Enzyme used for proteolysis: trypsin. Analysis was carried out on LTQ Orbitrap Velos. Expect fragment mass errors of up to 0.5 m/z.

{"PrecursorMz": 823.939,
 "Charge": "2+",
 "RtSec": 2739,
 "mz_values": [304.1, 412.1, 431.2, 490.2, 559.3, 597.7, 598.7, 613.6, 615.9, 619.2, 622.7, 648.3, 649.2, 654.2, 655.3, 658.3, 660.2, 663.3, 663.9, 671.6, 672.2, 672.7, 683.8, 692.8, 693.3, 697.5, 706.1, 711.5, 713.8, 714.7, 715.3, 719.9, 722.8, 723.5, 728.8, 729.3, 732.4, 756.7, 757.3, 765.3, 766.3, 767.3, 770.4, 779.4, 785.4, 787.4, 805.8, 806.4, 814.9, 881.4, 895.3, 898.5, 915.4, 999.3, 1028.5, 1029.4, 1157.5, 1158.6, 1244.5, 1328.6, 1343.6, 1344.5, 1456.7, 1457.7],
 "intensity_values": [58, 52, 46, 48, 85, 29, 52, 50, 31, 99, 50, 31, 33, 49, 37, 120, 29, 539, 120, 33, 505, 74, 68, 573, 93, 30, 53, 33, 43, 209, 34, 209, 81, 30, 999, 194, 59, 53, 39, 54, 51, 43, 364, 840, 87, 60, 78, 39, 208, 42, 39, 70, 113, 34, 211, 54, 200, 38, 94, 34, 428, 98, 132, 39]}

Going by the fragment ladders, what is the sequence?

Precursor neutral mass is 1645.863 Da (m/z 823.939, charge state 2+).

y series | from C-terminus | start H2O + H+ (19.018):
y? 304.1: +285.1 = maybe E + R, or V + W; order not shown
y? 490.2: +186.1 = maybe W, or A + D, or E + G, or S + V; order not shown
y? 619.2: +129.0 = E
y? 732.4: +113.2 = L/I
Delta (MH+ - last y): 914.5 = an unread stretch

We read the b series from the N-terminus, starting from a proton (1.007):
b? 431.2: +430.2 = an unread stretch
b? 559.3: +128.1 = K/Q
b? 672.2: +112.9 = L/I
b? 787.4: +115.2 = D
b? 915.4: +128.0 = K/Q
b? 1028.5: +113.1 = L/I
b? 1157.5: +129.0 = E
b? 1244.5: +87.0 = S
b? 1343.6: +99.1 = V
b? 1456.7: +113.1 = L/I
What remains between the final b ion and the whole peptide (MH+, less water)? 172.2 = maybe A + T, or D + G; order not shown

These singly charged ions give only part of the sequence: [430.2](K/Q)LD(K/Q)LESVL[172.2]. Each L may be isoleucine.

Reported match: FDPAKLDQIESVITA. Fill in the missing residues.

The gap of 430.2 is FDPA, calculated 430.185.
The gap of 172.2 is TA, calculated 172.085.
Its calculated mass is 1645.856 Da, and the precursor gives 1645.863.

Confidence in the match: very high, 99%
Fragment annotation: y3 +ITA at 304.1 | y5 +SV at 490.2 | y6 +E at 619.2 | y7 +I at 732.4 | y13²⁺ at 692.8 | b4 at 431.2 | b5 +K at 559.3 | b6 +L at 672.2 | b7 +D at 787.4 | b8 +Q at 915.4 | b9 +I at 1028.5 | b10 +E at 1157.5 | b11 +S at 1244.5 | b12 +V at 1343.6 | b13 +I at 1456.7 | b13²⁺ at 728.8 | b14²⁺ +T at 779.4 | b6-H2O at 654.2 | b12-H2O²⁺ at 663.3 | b13-H2O²⁺ at 719.9 | b14-H2O²⁺ or b7-NH3 at 770.4 | p-H2O²⁺ at 814.9 | b9+i at 1029.4 | b10+i at 1158.6 | b12+i at 1344.5 | b13+i at 1457.7